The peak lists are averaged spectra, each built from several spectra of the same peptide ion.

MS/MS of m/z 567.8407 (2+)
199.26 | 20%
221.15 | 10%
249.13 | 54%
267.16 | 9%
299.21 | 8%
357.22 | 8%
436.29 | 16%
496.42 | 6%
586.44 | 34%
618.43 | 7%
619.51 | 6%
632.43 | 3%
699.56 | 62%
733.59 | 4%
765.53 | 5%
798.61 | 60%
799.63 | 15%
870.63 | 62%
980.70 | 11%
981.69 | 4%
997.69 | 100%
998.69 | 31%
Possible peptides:
1. HQAVLLVAQR (90%)
Matched intensity: 75%
Bond coverage: 4 of 9
Peak identities:
199.26 | 20% unknown
221.15 | 10% unknown
249.13 | 54% b2-NH3
267.16 | 9% unknown
299.21 | 8% unknown
357.22 | 8% y3-NH3
436.29 | 16% b4
496.42 | 6% unknown
586.44 | 34% y5
618.43 | 7% unknown
619.51 | 6% unknown
632.43 | 3% unknown
699.56 | 62% y6
733.59 | 4% a7
765.53 | 5% unknown
798.61 | 60% y7
799.63 | 15% y7 isotope
870.63 | 62% unknown
980.70 | 11% y9-NH3
981.69 | 4% y9-NH3 isotope
997.69 | 100% y9
998.69 | 31% y9 isotope

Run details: Sample from Zea mays. The fragmentation method was HCD. The fragment scans are low resolution (about ±0.5 m/z).